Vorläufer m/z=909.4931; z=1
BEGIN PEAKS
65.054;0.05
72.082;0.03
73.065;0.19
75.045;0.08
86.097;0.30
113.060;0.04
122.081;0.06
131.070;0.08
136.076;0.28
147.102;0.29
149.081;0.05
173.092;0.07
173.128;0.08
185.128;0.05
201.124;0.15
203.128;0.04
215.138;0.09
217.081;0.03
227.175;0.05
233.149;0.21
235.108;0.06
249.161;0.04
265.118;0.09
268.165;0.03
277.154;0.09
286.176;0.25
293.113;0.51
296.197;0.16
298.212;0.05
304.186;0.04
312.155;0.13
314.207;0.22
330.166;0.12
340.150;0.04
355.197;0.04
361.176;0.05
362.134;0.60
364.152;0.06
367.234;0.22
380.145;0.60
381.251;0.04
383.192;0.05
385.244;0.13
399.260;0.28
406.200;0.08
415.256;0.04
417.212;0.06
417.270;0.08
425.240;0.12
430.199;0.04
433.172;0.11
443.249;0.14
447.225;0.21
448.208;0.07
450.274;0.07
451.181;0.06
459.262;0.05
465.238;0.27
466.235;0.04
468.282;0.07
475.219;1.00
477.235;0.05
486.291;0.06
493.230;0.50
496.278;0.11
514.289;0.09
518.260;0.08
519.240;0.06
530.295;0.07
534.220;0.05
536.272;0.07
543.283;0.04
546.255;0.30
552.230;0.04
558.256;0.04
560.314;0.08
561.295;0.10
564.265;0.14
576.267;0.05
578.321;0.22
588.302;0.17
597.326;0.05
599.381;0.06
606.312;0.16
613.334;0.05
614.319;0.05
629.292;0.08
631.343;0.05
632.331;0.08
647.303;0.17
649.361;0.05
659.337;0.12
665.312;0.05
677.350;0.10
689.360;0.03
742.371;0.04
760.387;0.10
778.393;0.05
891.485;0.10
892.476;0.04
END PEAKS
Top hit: YESIIATL
Estimated confidence: very strong, 99%
Mods: none | Molecular formula: C42H68N8O14 | Calculated mass: 908.4855 Da | Matched intensity: 51% | Bonds covered: 6 of 7 | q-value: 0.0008 | Source protein: AP-2 complex subunit beta (AP2B1, P63010) | Residues: 425-432
Interpreted peaks:
- b4-H2O, 475.219
- b3, 380.145
- b2, 293.113
- b4, 493.230
- L/I immonium, 86.097
- y4-H2O, 399.260
- Y immonium, 136.076
- y3-H2O, 286.176
- a5, 578.321
- internal-SII, 314.207
- y2, 233.149
- b5-H2O, 588.302
- internal-SII-H2O, 296.197
- b5, 606.312
- internal-ESII, 443.249
- internal-ESI-H2O, 312.155
- internal-SIIA, 385.244
- internal-ESI, 330.166
- b6-H2O, 659.337
- parent-H2O, 891.485
- b6, 677.350
- b7-H2O, 760.387
- a2, 265.118
- y2-H2O, 215.138
- y4, 417.270
- y6-H2O, 599.381
- internal-IIA, 298.212
- b7, 778.393
- y3, 304.186

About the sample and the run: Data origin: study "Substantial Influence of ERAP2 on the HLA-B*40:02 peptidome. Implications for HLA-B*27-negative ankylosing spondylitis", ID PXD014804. The origin of the sample is Homo sapiens. The study asks how the aminopeptidase ERAP2 shapes the peptide repertoire presented by HLA-B*40:02, an MHC class I allele linked to ankylosing spondylitis. HLA-B*40:02-bound peptides from wild-type and CRISPR ERAP2-knockout C1R-B*40:02 transfectant cells were compared by label-free quantitative LC-MS/MS, with three independent preparations per cell line. The sample: strain: HMy2.C1R transfected with HLA-B*40:02; material: B lymphoblastoid cells; extract: HLA class I-bound peptides (W6/32 immunoaffinity, acid elution). No protease digestion was performed before the peptides were measured. Acquired on Q Exactive with HCD.